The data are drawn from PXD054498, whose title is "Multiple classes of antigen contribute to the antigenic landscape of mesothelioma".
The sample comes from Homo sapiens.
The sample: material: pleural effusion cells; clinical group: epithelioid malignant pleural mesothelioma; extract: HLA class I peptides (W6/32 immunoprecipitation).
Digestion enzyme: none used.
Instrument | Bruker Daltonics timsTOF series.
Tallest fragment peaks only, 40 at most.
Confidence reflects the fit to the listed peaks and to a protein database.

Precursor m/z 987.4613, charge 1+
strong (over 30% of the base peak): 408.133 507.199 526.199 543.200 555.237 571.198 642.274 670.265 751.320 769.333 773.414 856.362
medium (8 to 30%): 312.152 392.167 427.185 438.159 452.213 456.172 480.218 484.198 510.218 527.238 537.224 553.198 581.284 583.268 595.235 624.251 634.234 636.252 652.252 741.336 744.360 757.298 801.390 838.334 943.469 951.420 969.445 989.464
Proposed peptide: GEGPDVDVSL (prob. 99%)
PTMs: none | Monoisotopic mass: 986.4557 Da | Intensity explained: 54% | Bonds covered: 7 of 9 | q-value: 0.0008 | Neutral mass: 986.454 Da | Order taken from the database: G1-E2, P4-D5
Fragment assignments: 312.152: internal PDV; 427.185: internal PDVD; 438.159: b5-H2O; 456.172: b5; 527.238: a6; 537.224: b6-H2O; 555.237: b6; 642.274: a7; 652.252: b7-H2O; 670.265: b7; 741.336: a8; 744.360: y7; 751.320: b8-H2O; 769.333: b8; 801.390: y8; 856.362: b9; 969.445: precursor-H2O